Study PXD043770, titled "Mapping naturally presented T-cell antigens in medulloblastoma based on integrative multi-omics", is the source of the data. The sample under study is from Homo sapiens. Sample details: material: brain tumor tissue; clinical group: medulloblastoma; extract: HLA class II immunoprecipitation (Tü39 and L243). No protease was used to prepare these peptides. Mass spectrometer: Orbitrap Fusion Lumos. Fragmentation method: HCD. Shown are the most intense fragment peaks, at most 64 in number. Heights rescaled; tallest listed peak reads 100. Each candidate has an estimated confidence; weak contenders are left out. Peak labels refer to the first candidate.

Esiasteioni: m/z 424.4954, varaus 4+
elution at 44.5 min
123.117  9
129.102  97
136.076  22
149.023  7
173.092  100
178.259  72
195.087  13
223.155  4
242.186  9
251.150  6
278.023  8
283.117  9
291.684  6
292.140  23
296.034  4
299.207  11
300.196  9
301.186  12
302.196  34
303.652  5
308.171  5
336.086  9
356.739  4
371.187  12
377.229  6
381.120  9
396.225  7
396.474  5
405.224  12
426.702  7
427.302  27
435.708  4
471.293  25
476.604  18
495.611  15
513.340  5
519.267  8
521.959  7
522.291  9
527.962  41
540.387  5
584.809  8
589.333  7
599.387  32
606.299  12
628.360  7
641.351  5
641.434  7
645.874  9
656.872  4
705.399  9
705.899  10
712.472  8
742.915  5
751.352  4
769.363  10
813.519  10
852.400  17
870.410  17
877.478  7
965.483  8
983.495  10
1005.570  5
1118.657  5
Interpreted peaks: 173.092: y2, 301.186: y3, 471.293: y5, 599.387: y6, 300.196: y6^2, 712.472: y7, 356.739: y7^2, 813.519: y8, 589.333: y11^2, 645.874: y12^2, 476.604: y13^3, 742.915: y14^2, 495.611: y14^3, 527.962: y15^3, 396.225: y15^4, 405.224: b4, 983.495: b9, 641.351: b12^2, 291.684: y6-NH3^2, 705.399: y13-H2O^2, 965.483: b9-H2O, 377.229: a4, 195.087: int(GH), 223.155: int(HL-CO), 242.186: int(IK), 251.150: int(HL), 292.140: int(PGH), 299.207: int(IKG), 308.171: int(GHL), 427.302: int(KGLK), 519.267: int(PGHLN), 606.299: int(PGHLNS), 136.076: imm. Y, 396.474: y15^4 M+1, 705.899: y13-H2O^2 M+1
Best match: IPGHLNSYTIKGLKPG
Match probability: 99%
Modifications: none; Chemical formula: C78H127N21O21; Calculated monoisotopic mass: 1693.9515 Da; Share of listed intensity explained: 56%; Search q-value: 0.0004; Organism: Homo sapiens; Observed mass: 1693.952 Da; Order taken from the database: N6-Y8, P15-G16